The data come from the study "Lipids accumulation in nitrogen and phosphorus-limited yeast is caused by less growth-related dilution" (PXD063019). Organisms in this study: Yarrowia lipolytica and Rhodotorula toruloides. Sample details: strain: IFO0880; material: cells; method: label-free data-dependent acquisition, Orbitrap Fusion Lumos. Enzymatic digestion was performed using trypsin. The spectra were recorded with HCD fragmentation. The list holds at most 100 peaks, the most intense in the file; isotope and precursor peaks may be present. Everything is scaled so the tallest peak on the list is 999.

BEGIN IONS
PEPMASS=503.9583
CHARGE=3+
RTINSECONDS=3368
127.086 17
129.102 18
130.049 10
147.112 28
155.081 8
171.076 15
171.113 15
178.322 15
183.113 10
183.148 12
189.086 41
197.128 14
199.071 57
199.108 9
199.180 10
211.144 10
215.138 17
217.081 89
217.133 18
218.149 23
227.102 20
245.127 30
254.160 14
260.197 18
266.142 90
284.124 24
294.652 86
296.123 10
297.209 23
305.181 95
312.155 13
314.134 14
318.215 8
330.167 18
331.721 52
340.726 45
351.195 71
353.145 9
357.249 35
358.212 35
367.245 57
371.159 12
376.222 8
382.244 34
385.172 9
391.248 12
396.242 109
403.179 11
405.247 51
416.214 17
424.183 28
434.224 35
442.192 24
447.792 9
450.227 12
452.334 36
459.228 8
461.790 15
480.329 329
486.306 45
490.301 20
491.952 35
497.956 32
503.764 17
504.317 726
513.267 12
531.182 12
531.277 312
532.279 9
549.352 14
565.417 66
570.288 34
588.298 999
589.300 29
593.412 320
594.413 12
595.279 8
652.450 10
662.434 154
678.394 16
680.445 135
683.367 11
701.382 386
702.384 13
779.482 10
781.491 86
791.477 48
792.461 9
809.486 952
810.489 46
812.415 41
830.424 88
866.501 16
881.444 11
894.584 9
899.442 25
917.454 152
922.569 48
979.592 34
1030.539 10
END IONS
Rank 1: RPLLLSEIGPESAK
ID confidence: very strong
Alternative assignments: none
PTMs: none
Matched intensity: 82%
Cleavages seen: 12 of 13
Precursor neutral mass: 1508.853 Da
Residues the ladder does not order: R1-P2
Marked peaks: y6 at 588.298 | b7 at 809.486 | y7 at 701.382 | b4 at 480.329 | b5 at 593.412 | y5 at 531.277 | b6-H2O at 662.434 | y9 at 917.454 | b6 at 680.445 | b7-H2O^2+ at 396.242 | y3 at 305.181 | y5^2+ at 266.142 | internal SE at 217.081 | y8 at 830.424 | y6^2+ at 294.652 | a7 at 781.491 | y7^2+ at 351.195 | a5 at 565.417 | b3 at 367.245 | internal SE-H2O at 199.071 | b6-H2O^2+ at 331.721 | b7^2+ at 405.247 | b8 at 922.569 | b7-H2O at 791.477 | b7 iso1 at 810.489 | b6^2+ at 340.726 | y8-H2O at 812.415 | internal SE-CO at 189.086 | a4 at 452.334 | y4 at 434.224 | y6-H2O at 570.288 | b9 at 979.592 | precursor-H2O^3+ at 497.956 | y6 iso1 at 589.300 | y1 at 147.112 | y9-H2O at 899.442 | internal GPE at 284.124 | b5^2+ at 297.209 | y2 at 218.149 | b9^2+ at 490.301 | internal PE at 227.102 | internal LSE at 330.167 | y1-H2O at 129.102 | internal GP-CO at 127.086 | y4-H2O at 416.214 | b8^2+ at 461.790 | internal IG at 171.113 | internal PES at 314.134 | b2 at 254.160 | internal LSE-H2O at 312.155 | y7 iso1 at 702.384 | b5 iso1 at 594.413 | internal PL-CO at 183.148 | internal GPES at 371.159 | y5-H2O at 513.267 | y9-H2O^2+ at 450.227 | y7-H2O at 683.367 | a6 at 652.450 | y10 at 1030.539 | internal PES-H2O at 296.123 | internal PL at 211.144 | y5 iso1 at 532.279 | b7-NH3 at 792.461 | internal PESA at 385.172 | internal PE-CO at 199.108 | y9^2+ at 459.228 | internal GP at 155.081